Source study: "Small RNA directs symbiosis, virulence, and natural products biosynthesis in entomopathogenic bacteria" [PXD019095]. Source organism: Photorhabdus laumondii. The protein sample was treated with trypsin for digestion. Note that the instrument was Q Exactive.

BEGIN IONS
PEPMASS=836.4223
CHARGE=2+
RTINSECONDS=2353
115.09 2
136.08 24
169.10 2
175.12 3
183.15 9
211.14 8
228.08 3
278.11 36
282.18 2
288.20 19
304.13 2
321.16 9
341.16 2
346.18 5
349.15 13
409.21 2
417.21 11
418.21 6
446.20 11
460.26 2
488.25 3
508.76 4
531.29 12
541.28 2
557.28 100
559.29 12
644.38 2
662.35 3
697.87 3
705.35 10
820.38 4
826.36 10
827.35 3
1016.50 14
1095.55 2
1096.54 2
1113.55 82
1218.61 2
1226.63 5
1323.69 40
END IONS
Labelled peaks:
- 175.12: y1 +R
- 288.20: y2 +L
- 531.29: y4 +QD
- 705.35: y6 +SS
- 820.38: y7 +D
- 1016.50: y9 +PV
- 508.76: y9(2+)
- 1113.55: y10 +P
- 557.28: y10(2+)
- 1226.63: y11 +L
- 1323.69: y12 +P
- 662.35: y12(2+)
- 697.87: y13(2+) +A
- 278.11: b3 +GGY
- 349.15: b4 +A
- 446.20: b5 +P
- 559.29: b6 +L
- 1095.55: y10-H2O
- 1096.54: y10-NH3
- 541.28: b6-H2O
- 321.16: a4
- 418.21: a5
- 169.10: int. AP
- 183.15: int. PL-CO
- 211.14: int. PL
- 282.18: int. APL
- 409.21: int. PPVD
- 136.08: Imm-Y
First choice: GGYAPLPPVDSSQDLR (99%)
Molecular formula: C73H114N20O25 | Error: +2.2 ppm | Matched intensity: 91% | Bond coverage: 10 of 15 | Observed mass: 1670.830 Da